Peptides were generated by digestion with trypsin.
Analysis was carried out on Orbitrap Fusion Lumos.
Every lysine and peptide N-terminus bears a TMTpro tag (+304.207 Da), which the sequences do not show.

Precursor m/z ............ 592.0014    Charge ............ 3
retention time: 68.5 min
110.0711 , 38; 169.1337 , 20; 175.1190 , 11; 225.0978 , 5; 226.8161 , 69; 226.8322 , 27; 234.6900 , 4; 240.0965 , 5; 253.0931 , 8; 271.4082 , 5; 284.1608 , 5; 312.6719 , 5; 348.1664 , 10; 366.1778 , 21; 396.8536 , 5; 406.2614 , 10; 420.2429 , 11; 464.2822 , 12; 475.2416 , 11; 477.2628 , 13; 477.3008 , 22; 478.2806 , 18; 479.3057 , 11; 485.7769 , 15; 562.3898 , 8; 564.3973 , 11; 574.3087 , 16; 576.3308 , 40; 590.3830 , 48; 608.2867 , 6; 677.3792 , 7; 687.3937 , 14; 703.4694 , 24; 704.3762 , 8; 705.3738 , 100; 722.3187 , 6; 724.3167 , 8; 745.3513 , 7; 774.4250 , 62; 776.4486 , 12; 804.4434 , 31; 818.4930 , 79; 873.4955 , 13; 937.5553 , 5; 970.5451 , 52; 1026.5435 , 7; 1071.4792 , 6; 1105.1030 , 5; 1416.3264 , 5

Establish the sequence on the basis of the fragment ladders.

Precursor at m/z 592.0014 and 3+, hence neutral mass 1772.982 Da.

In the y series, reading runs from the C-terminus and begins at water plus a proton (19.018):
y1 175.1190: +156.1012 = R
y3 475.2416: +300.1226 = a gap, perhaps H + Y, or N + W
y4 574.3087: +99.0671 = V
y5 687.3937: +113.0850 = L/I
y6 774.4250: +87.0313 = S
y7 873.4955: +99.0705 = V
y8 970.5451: +97.0496 = P
Last y ion to MH+: 803.44 = residues left unassigned

b ladder as read from the N-terminus, with a proton (1.007) as the base:
b1 420.2429: +419.2356 = D with the terminal +304.21
b2 477.2628: +57.0199 = G
b3 576.3308: +99.0680 = V
b4 705.3738: +129.0430 = E
b5 804.4434: +99.0696 = V

That gives DGVEVPVSLV[300.1226 Da]R; these steps do not settle the rest. L is written for L/I.

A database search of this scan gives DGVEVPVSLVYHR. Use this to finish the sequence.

Gap 300.1226 -> YH (300.122)
The whole peptide comes to 1772.975 Da, against 1772.982 measured.

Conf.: 99%
What each peak is:
110.07	imm(H)
175.12	y1
284.16	internal-PVS
420.24	b1
475.24	y3
477.26	b2
485.78	y8^2
574.31	y4
576.33	b3
677.38	a4
687.39	y5
705.37	b4
774.43	y6
776.45	a5
804.44	b5
873.50	y7
970.55	y8